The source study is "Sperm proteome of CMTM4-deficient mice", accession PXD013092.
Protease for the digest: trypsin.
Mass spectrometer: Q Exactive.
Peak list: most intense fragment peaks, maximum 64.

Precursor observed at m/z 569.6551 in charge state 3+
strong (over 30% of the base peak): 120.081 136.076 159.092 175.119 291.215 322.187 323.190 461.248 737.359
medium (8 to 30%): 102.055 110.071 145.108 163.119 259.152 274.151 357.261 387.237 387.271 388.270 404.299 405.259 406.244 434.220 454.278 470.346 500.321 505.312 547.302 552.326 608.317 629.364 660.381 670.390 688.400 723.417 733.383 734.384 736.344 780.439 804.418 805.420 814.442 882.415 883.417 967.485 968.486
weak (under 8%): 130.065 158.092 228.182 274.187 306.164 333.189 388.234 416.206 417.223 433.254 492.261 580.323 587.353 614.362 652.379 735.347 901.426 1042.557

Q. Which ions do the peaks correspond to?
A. y1 = 291.215, y2 = 405.259, y3 = 552.326, y5 = 780.439, b1 = 274.151, b2 = 387.237, b3 = 500.321, b4 = 629.364, b6 = 814.442, b8 = 1042.557, y1-NH3 = 274.187, y2-NH3 = 388.234, immonium E = 102.055, immonium F = 120.081, intact tag = 145.108

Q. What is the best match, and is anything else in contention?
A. [iTRAQ4plex]-EIIEQGIDLFNK[iTRAQ4plex]
Chance of being right: 99%